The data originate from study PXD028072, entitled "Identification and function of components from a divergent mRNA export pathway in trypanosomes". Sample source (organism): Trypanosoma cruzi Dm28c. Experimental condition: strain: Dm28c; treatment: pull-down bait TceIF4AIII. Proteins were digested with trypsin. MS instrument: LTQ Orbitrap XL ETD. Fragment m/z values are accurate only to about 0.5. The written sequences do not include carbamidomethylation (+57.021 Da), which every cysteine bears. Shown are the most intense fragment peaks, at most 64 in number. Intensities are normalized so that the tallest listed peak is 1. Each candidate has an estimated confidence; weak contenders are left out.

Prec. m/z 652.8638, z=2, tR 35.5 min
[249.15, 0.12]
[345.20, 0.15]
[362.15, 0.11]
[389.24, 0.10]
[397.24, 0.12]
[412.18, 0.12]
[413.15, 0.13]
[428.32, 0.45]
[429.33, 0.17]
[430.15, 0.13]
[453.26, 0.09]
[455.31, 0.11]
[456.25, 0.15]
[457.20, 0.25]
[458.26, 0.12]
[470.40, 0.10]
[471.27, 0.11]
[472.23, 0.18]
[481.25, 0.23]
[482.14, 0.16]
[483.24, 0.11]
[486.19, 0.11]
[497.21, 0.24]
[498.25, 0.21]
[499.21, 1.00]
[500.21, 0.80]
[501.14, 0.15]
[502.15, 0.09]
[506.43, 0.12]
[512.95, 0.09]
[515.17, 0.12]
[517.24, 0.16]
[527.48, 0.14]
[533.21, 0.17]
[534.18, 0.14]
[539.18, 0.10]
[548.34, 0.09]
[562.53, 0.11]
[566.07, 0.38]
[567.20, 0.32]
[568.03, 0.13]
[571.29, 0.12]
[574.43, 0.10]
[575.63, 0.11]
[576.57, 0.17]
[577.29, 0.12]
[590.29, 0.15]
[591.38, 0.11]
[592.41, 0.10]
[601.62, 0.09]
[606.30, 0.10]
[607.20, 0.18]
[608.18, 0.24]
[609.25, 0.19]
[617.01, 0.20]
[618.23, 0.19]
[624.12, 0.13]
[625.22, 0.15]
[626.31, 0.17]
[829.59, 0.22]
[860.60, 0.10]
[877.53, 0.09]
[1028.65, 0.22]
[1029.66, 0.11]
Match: YLAQNSTVPIAK (high, 90%)
Modified residues: none; Elemental formula: C59H97N15O18; Mass error: -0.4 ppm; Intensity explained: 15%; Cleavages seen: 5 of 11; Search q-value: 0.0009; Protein: Aminoglycoside phosphotransferase domain-containing protein (TCDM_08893, V5BFW1); Taxon: Trypanosoma cruzi; Neutral mass: 1303.713 Da; Order not shown by the fragments: Y1-L2, A3-Q4, S6-T7, P9-K12
Fragment matches: y4 428.32, y5 527.48, y8 829.59, y10 1028.65, b5 590.29, b8 877.53, a2 249.15, y4 13C 429.33, y10 13C 1029.66